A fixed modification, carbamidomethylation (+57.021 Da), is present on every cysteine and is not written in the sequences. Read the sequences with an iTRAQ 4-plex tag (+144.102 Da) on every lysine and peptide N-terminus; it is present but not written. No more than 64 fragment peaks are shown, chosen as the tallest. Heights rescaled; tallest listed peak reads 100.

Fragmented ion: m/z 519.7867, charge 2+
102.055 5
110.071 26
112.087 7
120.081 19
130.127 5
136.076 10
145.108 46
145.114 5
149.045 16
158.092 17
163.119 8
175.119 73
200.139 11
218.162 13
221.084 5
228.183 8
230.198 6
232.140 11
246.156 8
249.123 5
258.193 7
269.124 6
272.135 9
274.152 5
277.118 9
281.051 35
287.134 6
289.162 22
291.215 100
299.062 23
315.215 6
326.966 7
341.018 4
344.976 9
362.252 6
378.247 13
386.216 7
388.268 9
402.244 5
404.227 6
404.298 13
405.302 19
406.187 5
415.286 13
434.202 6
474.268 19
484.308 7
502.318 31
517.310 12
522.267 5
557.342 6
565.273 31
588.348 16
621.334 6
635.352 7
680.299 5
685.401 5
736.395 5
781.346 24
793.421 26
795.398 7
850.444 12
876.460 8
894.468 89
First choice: TGTLAFER
Probability correct: 0.99
Modifications: only the fixed ones
Chemical formula: C43[13C]3H75N12[15N]O14
Monoisotopic mass: 1037.5627 Da
Matched intensity: 29%
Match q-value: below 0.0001
Protein: Arachidonate 5-lipoxygenase-activating protein (Alox5ap, P30355)
Position in protein: 45-52
Species: Mus musculus
Fragment ions: 175.119 [y1 +R], 522.267 [y4 +AFE], 635.352 [y5 +L], 736.395 [y6 +T], 793.421 [y7 +G], 246.156 [b1 +T], 404.227 [b3 +GT], 517.310 [b4 +L], 588.348 [b5 +A], 158.092 [y1-NH3], 287.134 [y2-NH3], 434.202 [y3-NH3], 386.216 [b3-H2O], 218.162 [a1], 102.055 [immonium E], 112.087 [immonium R-NH3], 120.081 [immonium F], 145.108 [tag ion]

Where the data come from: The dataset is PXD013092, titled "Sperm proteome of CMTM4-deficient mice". Species sampled: Mus musculus. Experimental condition: material: sperm; itraq mix: Cmtm4 knockout and wild type. The digesting enzyme was trypsin. Instrument of acquisition: Q Exactive.